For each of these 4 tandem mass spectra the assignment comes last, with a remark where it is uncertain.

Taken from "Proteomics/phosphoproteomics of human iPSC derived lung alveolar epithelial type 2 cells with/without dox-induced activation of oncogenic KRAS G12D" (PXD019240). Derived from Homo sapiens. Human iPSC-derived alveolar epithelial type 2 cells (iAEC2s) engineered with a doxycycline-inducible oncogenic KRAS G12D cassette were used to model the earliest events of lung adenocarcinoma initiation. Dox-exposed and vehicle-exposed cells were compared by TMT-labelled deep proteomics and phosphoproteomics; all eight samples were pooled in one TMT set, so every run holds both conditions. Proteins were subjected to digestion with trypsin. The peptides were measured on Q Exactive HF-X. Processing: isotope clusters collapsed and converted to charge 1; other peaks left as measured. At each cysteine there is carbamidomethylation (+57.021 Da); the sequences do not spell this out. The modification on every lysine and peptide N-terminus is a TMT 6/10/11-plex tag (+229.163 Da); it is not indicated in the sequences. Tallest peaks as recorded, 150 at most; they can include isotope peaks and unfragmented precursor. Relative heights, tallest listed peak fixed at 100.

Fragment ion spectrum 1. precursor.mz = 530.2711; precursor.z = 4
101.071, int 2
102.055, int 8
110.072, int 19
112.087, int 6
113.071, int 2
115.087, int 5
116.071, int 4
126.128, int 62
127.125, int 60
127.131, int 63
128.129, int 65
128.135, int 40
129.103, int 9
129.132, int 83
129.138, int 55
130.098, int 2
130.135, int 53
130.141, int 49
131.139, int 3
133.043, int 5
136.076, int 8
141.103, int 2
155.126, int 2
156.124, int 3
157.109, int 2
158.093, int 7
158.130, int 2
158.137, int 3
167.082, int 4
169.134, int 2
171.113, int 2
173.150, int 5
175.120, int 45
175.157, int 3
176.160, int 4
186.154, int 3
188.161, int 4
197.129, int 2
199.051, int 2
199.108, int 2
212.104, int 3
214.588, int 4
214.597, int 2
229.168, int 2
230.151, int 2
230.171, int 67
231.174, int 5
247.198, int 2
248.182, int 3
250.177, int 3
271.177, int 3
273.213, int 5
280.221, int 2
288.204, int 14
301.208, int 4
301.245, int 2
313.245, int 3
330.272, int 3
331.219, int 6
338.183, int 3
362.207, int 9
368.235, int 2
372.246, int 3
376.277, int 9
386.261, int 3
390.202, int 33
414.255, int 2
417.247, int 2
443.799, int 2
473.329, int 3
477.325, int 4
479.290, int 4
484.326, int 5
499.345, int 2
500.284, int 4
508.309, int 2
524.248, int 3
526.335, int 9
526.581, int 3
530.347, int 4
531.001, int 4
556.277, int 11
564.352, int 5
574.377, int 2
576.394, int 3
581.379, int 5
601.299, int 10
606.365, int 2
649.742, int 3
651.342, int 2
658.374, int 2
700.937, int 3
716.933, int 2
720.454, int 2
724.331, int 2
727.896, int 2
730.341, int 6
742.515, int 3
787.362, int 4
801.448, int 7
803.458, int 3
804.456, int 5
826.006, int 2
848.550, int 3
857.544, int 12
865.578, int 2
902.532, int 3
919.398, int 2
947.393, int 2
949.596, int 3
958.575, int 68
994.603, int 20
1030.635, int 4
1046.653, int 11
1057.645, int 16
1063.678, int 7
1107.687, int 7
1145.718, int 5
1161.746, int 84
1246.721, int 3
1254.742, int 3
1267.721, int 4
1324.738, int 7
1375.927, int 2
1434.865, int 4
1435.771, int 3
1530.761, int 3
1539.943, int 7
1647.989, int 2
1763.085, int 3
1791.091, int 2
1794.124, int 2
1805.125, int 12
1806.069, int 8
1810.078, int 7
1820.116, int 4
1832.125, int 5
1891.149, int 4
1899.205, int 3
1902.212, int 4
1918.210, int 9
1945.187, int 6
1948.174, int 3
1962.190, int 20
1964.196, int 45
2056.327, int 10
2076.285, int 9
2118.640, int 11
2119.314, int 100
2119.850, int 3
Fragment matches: 175.120 y_1, 288.204 y_2, 417.247 y_3, 390.202 b_1, 601.299 b_3, 730.341 b_4, 787.362 b_5, 947.393 b_6, 157.109 y_1-H2O, 158.093 y_1-NH3, 271.177 y_2-NH3, 500.284 y_4-CH4SO, 857.544 y_5-CH4SO, 994.603 y_6-CH4SO, 1107.687 y_7-CH4SO, 1267.721 y_8-CH4SO, 1324.738 y_9-CH4SO, 362.207 a_1, 919.398 a_6, 102.055 imm(E), 110.072 imm(H), 112.087 imm(R-NH3), 133.043 imm(C(cam)), 230.171 whole tag, 126.128 tag reporter, 127.125 tag reporter, 127.131 tag reporter, 128.129 tag reporter, 128.135 tag reporter, 129.132 tag reporter, 129.138 tag reporter, 130.135 tag reporter, 130.141 tag reporter, 131.139 tag reporter, 231.174 whole tag M+1
Leading candidate: CPNEGCLHKM[Oxidation]ELR
Chance of being right: 0.80
Alternative assignments: other [0.20]

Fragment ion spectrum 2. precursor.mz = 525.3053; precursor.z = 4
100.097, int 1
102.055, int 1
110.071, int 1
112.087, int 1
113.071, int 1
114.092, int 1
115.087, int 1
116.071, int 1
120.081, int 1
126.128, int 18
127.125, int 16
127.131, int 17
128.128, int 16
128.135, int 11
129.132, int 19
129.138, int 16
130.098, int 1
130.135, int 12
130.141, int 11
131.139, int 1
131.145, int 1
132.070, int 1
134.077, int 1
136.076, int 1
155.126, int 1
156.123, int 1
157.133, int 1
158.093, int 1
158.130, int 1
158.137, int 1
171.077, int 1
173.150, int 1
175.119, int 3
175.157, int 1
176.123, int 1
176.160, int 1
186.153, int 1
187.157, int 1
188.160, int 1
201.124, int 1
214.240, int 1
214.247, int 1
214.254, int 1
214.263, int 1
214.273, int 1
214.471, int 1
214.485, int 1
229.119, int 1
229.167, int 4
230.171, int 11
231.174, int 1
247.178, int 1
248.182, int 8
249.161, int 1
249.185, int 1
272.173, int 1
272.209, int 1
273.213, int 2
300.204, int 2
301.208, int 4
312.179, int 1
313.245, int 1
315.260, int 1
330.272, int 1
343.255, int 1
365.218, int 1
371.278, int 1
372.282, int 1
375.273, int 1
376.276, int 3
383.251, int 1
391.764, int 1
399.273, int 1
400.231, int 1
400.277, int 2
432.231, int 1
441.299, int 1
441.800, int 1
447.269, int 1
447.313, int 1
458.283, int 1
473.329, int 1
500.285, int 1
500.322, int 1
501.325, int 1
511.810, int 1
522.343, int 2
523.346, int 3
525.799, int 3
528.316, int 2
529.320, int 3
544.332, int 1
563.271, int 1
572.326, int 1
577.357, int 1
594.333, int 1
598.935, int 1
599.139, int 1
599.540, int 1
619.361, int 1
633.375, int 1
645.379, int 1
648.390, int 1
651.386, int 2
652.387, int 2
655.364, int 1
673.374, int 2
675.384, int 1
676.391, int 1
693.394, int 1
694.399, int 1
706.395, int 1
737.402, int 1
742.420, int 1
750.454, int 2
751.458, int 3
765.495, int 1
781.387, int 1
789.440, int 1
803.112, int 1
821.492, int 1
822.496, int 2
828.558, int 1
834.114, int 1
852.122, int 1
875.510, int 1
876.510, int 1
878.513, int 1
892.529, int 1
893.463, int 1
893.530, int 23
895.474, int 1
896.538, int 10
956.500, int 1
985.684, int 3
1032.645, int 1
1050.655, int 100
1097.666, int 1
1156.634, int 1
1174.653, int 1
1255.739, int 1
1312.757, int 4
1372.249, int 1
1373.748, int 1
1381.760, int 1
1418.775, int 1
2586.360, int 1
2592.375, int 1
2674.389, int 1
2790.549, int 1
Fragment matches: 376.276 y_1, 391.764 y_4 2+, 441.299 y_5 2+, 1097.666 y_7, 1255.739 y_9, 1312.757 y_10, 343.255 b_1, 458.283 b_2, 572.326 b_3, 673.374 b_4, 765.495 y_4-NH3, 383.251 y_4-NH3 2+, 619.361 y_9-H2O 2+, 655.364 b_4-H2O, 315.260 a_1, 544.332 a_3, 645.379 a_4, 102.055 imm(E), 110.071 imm(H), 112.087 imm(R-NH3), 230.171 whole tag, 126.128 tag reporter, 127.125 tag reporter, 127.131 tag reporter, 128.128 tag reporter, 128.135 tag reporter, 129.132 tag reporter, 129.138 tag reporter, 130.135 tag reporter, 130.141 tag reporter, 131.139 tag reporter, 131.145 tag reporter, 231.174 whole tag M+1, 441.800 y_5 2+ M+1
Leading candidate: LDNTLGGTSEVIHRK
Chance of being right: 0.80
Alternative assignments: other [0.20]

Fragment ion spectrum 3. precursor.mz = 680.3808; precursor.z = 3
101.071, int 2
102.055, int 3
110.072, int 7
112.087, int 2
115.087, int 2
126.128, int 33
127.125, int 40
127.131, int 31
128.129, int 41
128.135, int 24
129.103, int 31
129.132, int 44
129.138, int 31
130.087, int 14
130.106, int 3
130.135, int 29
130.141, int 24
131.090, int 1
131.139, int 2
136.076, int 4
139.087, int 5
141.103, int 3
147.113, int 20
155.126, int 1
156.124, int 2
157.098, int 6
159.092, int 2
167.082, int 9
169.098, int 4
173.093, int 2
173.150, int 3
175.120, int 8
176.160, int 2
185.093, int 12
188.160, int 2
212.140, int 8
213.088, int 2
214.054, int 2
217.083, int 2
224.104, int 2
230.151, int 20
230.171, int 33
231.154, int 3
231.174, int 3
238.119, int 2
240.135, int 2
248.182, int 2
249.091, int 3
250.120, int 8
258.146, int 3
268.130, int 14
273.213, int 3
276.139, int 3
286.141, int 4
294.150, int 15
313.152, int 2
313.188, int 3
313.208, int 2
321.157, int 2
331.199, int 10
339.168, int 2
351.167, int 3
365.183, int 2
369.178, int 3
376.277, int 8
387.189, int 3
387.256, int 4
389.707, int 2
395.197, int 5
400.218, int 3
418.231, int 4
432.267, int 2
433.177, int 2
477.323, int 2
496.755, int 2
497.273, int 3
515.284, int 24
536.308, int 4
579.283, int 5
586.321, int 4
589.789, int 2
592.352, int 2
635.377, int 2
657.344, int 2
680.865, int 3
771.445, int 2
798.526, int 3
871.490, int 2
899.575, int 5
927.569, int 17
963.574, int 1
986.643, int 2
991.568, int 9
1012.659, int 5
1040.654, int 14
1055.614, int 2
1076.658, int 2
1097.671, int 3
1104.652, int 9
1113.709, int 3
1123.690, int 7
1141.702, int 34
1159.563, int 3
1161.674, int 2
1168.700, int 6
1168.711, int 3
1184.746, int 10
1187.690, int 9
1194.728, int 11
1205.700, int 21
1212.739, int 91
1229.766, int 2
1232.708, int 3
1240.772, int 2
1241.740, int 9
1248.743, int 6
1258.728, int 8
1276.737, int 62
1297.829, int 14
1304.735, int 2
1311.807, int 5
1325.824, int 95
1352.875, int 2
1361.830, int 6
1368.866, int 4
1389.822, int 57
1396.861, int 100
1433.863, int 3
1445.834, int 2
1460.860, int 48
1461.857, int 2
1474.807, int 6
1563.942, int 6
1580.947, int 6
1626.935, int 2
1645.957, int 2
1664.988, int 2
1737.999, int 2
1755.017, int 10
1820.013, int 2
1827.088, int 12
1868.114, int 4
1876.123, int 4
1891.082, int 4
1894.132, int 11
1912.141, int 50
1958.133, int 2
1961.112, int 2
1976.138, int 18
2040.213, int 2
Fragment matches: no assignments
Leading candidate: none found

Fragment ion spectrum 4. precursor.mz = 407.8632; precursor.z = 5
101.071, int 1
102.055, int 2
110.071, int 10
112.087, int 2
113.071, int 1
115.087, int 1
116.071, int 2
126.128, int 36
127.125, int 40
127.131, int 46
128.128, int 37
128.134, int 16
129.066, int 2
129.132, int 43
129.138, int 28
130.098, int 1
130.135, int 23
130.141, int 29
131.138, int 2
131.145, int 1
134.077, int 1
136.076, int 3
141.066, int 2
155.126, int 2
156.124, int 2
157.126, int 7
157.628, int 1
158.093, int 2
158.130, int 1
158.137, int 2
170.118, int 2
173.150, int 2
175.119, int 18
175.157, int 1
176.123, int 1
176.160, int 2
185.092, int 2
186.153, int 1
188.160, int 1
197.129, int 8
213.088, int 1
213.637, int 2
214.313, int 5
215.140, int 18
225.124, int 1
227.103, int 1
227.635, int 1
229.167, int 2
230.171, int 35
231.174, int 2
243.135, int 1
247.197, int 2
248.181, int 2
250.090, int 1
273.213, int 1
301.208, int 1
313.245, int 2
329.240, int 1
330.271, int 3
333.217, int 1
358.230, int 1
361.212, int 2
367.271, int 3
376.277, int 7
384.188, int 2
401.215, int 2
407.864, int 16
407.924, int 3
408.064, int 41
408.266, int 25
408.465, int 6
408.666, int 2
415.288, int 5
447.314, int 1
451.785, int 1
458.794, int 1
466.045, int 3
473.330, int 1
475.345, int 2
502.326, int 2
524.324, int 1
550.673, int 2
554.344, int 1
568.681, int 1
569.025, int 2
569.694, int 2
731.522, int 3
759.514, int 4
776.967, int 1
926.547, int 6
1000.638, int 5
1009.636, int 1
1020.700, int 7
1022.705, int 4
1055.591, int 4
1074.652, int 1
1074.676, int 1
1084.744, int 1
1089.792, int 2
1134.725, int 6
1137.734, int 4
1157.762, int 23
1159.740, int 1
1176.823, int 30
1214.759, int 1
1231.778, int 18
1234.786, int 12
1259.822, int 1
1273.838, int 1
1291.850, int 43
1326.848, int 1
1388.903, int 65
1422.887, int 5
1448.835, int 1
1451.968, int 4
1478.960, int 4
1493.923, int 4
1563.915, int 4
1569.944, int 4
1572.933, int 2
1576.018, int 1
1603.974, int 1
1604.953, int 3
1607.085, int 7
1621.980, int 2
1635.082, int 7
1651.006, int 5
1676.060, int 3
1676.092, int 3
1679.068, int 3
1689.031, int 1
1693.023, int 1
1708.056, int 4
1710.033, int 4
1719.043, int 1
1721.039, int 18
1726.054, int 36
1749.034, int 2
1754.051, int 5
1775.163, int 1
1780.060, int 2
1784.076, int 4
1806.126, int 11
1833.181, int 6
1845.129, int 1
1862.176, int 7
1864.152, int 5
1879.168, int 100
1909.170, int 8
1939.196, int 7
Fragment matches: no assignments
Leading candidate: no confident match